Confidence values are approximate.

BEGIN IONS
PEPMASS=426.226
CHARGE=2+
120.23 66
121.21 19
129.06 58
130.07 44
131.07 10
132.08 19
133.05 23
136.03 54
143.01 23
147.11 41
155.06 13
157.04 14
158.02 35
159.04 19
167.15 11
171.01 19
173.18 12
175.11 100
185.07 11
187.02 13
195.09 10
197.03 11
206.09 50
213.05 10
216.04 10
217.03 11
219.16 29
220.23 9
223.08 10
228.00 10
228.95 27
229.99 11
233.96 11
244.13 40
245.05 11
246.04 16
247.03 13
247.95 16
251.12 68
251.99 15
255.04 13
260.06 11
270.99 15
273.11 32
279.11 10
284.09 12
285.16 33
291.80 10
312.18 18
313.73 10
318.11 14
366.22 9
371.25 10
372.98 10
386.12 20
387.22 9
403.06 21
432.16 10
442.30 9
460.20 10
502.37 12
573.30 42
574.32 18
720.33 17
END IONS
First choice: MFAVLDR - 0.95
Modifications: none; Elemental formula: C38H62N10O10S; Calculated mass: 850.4371 Da; Share of listed intensity explained: 27%; Bonds covered: 5 of 6; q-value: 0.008; Taxon: Rattus norvegicus; Order not shown by the fragments: L5-D6
Peak annotations:
ion	m/z
immonium F	120.23
y1-18	157.04
y1	175.11
a2	251.12
b2	279.11
y3	403.06
y4	502.37
y5	573.30
y5 iso1	574.32
y6	720.33

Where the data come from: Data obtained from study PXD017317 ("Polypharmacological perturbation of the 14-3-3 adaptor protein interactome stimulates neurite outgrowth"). Sample origin: Rattus norvegicus. Experimental condition: material: cortical neuron lysate; time: 7 days in vitro; extract: GST-14-3-3 epsilon pull-down. The digest was prepared with trypsin. Tandem mass spectra were obtained on Orbitrap Fusion. Expect fragment mass errors of up to 0.5 m/z.